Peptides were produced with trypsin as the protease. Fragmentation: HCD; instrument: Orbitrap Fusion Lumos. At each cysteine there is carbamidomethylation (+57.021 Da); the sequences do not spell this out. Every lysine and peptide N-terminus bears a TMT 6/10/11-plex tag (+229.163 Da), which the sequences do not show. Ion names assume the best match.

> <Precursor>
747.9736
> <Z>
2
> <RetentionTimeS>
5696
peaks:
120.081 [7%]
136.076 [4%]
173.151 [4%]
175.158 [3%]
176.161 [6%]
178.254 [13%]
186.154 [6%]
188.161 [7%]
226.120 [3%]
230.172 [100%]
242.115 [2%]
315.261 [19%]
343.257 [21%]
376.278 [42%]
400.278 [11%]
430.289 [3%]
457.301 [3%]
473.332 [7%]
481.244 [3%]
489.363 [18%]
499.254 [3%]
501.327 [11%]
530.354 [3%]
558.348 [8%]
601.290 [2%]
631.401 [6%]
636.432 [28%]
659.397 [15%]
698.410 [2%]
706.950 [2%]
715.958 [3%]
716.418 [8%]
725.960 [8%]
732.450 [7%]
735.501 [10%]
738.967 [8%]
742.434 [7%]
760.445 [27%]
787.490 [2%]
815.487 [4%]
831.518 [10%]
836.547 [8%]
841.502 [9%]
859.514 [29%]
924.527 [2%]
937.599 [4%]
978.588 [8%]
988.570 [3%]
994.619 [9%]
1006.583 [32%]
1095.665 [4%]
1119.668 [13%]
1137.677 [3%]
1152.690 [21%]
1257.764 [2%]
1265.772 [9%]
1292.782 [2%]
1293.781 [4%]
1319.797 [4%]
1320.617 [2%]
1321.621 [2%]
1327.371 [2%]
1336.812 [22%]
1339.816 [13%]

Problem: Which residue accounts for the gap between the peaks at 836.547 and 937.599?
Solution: The gap comes to 101.052. The residue that fits is threonine (T), residue mass 101.048.

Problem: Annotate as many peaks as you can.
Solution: [(376.28, "y1 +K"), (489.36, "y2 +I"), (636.43, "y3 +F"), (735.50, "y4 +V"), (836.55, "y5 +T"), (937.60, "y6 +T"), (994.62, "y7 +G"), (1095.67, "y8 +T"), (1152.69, "y9 +G"), (343.26, "b1 +L"), (400.28, "b2 +G"), (501.33, "b3 +T"), (558.35, "b4 +G"), (659.40, "b5 +T"), (760.45, "b6 +T"), (859.51, "b7 +V"), (1006.58, "b8 +F"), (1119.67, "b9 +I"), (742.43, "b6-H2O"), (841.50, "b7-H2O"), (988.57, "b8-H2O"), (315.26, "a1"), (473.33, "a3"), (530.35, "a4"), (631.40, "a5"), (732.45, "a6"), (831.52, "a7"), (978.59, "a8"), (738.97, "parent-H2O++"), (120.08, "immonium F"), (230.17, "whole tag")]

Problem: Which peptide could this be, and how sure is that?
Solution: LGTGTTVFIK (0.99)

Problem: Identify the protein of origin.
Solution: Oxygen sensor histidine kinase NreB (Dhaf_1193, B8G136), residues 467 to 476.

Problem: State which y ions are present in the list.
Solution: y1, y2, y3, y4, y5, y6, y7, y8 and y9.

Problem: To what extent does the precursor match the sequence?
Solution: Calculated m/z: 747.9684; error: +6.9 ppm.